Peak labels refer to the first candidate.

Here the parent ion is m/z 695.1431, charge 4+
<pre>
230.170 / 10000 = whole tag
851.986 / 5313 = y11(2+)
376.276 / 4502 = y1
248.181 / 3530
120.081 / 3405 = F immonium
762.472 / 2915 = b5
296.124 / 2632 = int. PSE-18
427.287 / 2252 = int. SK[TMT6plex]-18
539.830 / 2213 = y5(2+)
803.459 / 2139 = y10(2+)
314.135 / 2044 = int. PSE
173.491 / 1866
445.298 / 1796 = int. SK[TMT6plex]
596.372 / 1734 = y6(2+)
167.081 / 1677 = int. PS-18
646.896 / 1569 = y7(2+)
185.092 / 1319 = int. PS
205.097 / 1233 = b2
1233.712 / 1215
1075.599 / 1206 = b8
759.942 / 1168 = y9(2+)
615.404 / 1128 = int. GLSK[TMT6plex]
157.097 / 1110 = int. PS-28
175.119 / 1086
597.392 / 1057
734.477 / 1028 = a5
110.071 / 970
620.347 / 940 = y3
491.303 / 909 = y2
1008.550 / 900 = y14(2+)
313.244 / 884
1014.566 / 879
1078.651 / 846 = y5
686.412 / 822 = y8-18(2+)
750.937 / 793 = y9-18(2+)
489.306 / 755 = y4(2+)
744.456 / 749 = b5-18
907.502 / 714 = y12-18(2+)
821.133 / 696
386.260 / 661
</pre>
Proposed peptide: FGLSK[TMT6plex]PSEPSEPTITK[TMT6plex]EDK[TMT6plex] (high, 99%)
Modified residues: a TMT 6/10/11-plex tag on K5, a TMT 6/10/11-plex tag on K16 and a TMT 6/10/11-plex tag on K19; Chemical formula: C116[13C]12H208N25[15N]3O39; Share of listed intensity explained: 82%; Cleavages seen: 12 of 18

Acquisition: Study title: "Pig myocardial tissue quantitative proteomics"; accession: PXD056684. Sample: Sus scrofa domesticus. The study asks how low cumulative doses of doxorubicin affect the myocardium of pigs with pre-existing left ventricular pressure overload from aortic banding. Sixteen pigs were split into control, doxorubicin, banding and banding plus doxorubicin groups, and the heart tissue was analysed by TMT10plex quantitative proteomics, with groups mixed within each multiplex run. Sample details: strain: Large White; material: myocardial tissue. Enzyme used for proteolysis: trypsin. The measurements used Orbitrap Fusion as the mass spectrometer and HCD for fragmentation.